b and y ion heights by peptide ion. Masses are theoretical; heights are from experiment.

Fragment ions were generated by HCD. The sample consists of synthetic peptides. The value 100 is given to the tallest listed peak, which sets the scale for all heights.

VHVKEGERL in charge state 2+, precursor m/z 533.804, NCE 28
• 237.13 — 70 "b2"
• 336.20 — 35 "b3"
• 468.26 — 5 "b8^2+"
• 474.27 — 9 "y4"
• 484.27 — 66 "y8^2+"
• 603.31 — 22 "y5"
• 731.40 — 60 "y6"
• 830.47 — 100 "y7"

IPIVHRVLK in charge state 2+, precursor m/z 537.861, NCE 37
• 147.11 — 100 "y1"
• 211.14 — 63 "b2"
• 260.20 — 7 "y2"
• 326.72 — 8 "y5^2+"
• 376.25 — 15 "y6^2+"
• 408.27 — 14 "b7^2+"
• 432.79 — 10 "y7^2+"
• 481.32 — 93 "y8^2+"
• 515.37 — 11 "y4"
• 652.43 — 45 "y5"
• 716.46 — 7 "b6"
• 751.49 — 86 "y6"
• 864.58 — 42 "y7"
• 961.63 — 22 "y8"

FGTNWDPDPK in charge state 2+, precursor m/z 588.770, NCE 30
• 147.11 — 6 "y1"
• 205.10 — 11 "b2"
• 244.17 — 100 "y2"
• 306.14 — 4 "b3"
• 359.19 — 2 "y3"
• 420.19 — 3 "b4"
• 456.25 — 43 "y4"
• 486.72 — 1 "y8^2+"
• 571.27 — 10 "y5"
• 606.27 — 3 "b5"
• 721.29 — 8 "b6"
• 757.35 — 12 "y6"
• 871.39 — 10 "y7"
• 933.37 — 4 "b8"
• 972.44 — 5 "y8"
• 1029.46 — 9 "y9"

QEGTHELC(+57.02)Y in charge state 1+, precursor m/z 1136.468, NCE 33
• 553.24 — 39 "b5"
• 682.28 — 100 "b6"
• 721.30 — 78 "y5"
• 795.36 — 44 "b7"
• 955.39 — 45 "b8"

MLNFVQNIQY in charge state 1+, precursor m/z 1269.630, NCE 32
• 245.13 — 19 "b2"
• 310.14 — 7 "y2"
• 359.17 — 100 "b3"
• 423.22 — 4 "y3"
• 506.24 — 61 "b4"
• 605.31 — 26 "b5"
• 733.37 — 14 "b6"
• 847.41 — 11 "b7"
• 960.50 — 11 "b8"

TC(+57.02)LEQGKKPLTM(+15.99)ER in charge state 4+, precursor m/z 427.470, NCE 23
• 175.12 — 3 "y1"
• 262.09 — 15 "b2"
• 375.17 — 3 "b3"
• 381.69 — 2 "y6^2+"
• 401.89 — 5 "y10^3+"
• 409.20 — 2 "b7^2+"
• 444.90 — 9 "y11^3+"
• 482.60 — 100 "y12^3+"
• 535.94 — 64 "y13^3+"
• 538.30 — 5 "y9^2+"
• 552.24 — 4 "y4"
• 602.33 — 8 "y10^2+"
• 666.85 — 7 "y11^2+"
• 762.38 — 2 "y6"

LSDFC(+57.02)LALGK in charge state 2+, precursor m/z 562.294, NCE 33
• 147.11 — 65 "y1"
• 201.12 — 97 "b2"
• 204.13 — 55 "y2"
• 316.15 — 22 "b3"
• 317.22 — 30 "y3"
• 388.26 — 41 "y4"
• 501.34 — 24 "y5"
• 661.37 — 54 "y6"
• 808.44 — 46 "y7"
• 923.47 — 80 "y8"
• 1010.50 — 100 "y9"

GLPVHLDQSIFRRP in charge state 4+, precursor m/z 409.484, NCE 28
• 116.07 — 1 "y1"
• 171.11 — 13 "b2"
• 272.17 — 1 "y2"
• 288.17 — 1 "y4^2+"
• 377.88 — 1 "y9^3+"
• 388.23 — 3 "y6^2+"
• 423.57 — 97 "y10^3+"
• 452.26 — 33 "y7^2+"
• 456.59 — 22 "y11^3+"
• 488.94 — 80 "y12^3+"
• 509.78 — 25 "y8^2+"
• 566.32 — 54 "y9^2+"
• 634.85 — 100 "y10^2+"
• 684.38 — 23 "y11^2+"
• 903.52 — 1 "y7"

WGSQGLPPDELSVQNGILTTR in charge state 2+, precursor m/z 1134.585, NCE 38
• 175.12 — 30 "y1"
• 244.11 — 21 "b2"
• 276.17 — 5 "y2"
• 331.14 — 19 "b3"
• 377.21 — 19 "y3"
• 490.30 — 29 "y4"
• 629.30 — 24 "b6"
• 660.40 — 22 "y6"
• 771.91 — 7 "y14^2+"
• 774.45 — 27 "y7"
• 820.44 — 100 "y15^2+"
• 902.51 — 49 "y8"
• 1001.57 — 21 "y9"
• 1088.61 — 58 "y10"
• 1201.69 — 27 "y11"
• 1330.73 — 42 "y12"
• 1445.76 — 19 "y13"
• 1542.81 — 27 "y14"
• 1639.86 — 65 "y15"

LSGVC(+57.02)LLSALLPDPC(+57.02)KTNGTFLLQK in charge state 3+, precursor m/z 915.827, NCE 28
• 147.11 — 10 "y1"
• 201.12 — 21 "b2"
• 258.14 — 37 "b3"
• 275.17 — 20 "y2"
• 357.21 — 11 "b4"
• 388.26 — 8 "y3"
• 517.24 — 24 "b5"
• 630.33 — 20 "b6"
• 648.41 — 10 "y5"
• 703.88 — 72 "y12^2+"
• 743.41 — 7 "b7"
• 806.48 — 10 "y7"
• 809.92 — 85 "y14^2+"
• 830.44 — 6 "b8"
• 866.46 — 49 "y15^2+"
• 901.48 — 14 "b9"
• 923.00 — 33 "y16^2+"
• 958.52 — 42 "y17^2+"
• 1002.04 — 100 "y18^2+"
• 1021.57 — 11 "y9"
• 1058.58 — 71 "y19^2+"
• 1115.12 — 38 "y20^2+"
• 1149.66 — 8 "y10"
• 1195.13 — 64 "y21^2+"
• 1273.18 — 22 "y23^2+"
• 1309.69 — 7 "y11"
• 1316.70 — 18 "y24^2+"
• 1406.75 — 32 "y12"
• 1521.77 — 9 "y13"
• 1618.83 — 45 "y14"